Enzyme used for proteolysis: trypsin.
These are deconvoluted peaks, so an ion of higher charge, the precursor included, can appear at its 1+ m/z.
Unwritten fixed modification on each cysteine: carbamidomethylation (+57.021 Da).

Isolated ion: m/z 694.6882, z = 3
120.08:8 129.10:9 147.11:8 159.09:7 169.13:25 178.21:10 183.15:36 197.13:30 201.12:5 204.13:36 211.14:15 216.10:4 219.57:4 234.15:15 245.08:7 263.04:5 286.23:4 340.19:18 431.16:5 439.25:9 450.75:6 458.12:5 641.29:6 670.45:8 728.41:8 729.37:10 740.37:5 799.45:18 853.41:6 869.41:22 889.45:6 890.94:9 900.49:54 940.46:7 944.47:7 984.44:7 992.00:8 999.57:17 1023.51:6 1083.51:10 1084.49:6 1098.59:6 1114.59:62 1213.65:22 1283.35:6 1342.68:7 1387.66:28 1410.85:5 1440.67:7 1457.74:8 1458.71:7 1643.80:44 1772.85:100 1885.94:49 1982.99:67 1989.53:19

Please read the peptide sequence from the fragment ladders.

The precursor ion (m/z 694.6882, charge 3+) has a neutral mass of 2081.043 Da.

The y series is read from the C-terminus and starts from water plus a proton (19.018):
y1 147.11: +128.09 = K
y2 204.13: +57.02 = G
y? 728.41: +524.28 = a stretch that the mass alone does not identify
y? 799.45: +71.04 = A
y? 900.49: +101.04 = T
y? 999.57: +99.08 = V
y? 1114.59: +115.02 = D
y? 1213.65: +99.06 = V
y? 1342.68: +129.03 = E
y? 1643.80: +301.12 = perhaps D + W (order unknown)
y? 1772.85: +129.05 = E
y? 1885.94: +113.09 = L/I
y? 1982.99: +97.05 = P
Beyond the last y ion, up to the whole peptide (MH+): 99.06 = V

b ions read from the N-terminal end; the starting point is a proton (1.007):
b2 197.13: +196.12 = perhaps P + V (order unknown)
b4 439.25: +242.12 = perhaps E + L/I, or K + N, or N + Q (order unknown)
b6 740.37: +301.12 = perhaps D + W (order unknown)
b7 869.41: +129.04 = E
b9 1083.51: +214.10 = perhaps D + V (order unknown)

Together the steps give VPLE(301.12 Da)EVDVTA(524.28 Da)GK, with each open stretch written as its mass. Mass does not tell L from I, so L stands for either.

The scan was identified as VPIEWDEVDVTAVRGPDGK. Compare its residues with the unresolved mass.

WD weighs 301.106, for the gap of 301.12.
VRGPD weighs 524.271, for the gap of 524.28.
Calculated mass 2081.043 Da; observed 2081.043 Da.

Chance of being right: 99%
Ion assignments: y1-H2O = 129.10 | y1 = 147.11 | imm(W) = 159.09 | a2 = 169.13 | int PI-CO = 183.15 | b2 = 197.13 | y2 = 204.13 | int PI = 211.14 | int DE = 245.08 | int PIE = 340.19 | int EWD = 431.16 | b4 = 439.25 | y9++ = 450.75 | int PIEWD = 641.29 | y7 = 728.41 | y14++ = 729.37 | b6 = 740.37 | y8 = 799.45 | b7 = 869.41 | y9 = 900.49 | y18++ = 992.00 | y10 = 999.57 | b9 = 1083.51 | y11 = 1114.59 | y12 = 1213.65 | y13 = 1342.68 | y14 = 1457.74 | y15 = 1643.80 | y16 = 1772.85 | y17 = 1885.94 | y18 = 1982.99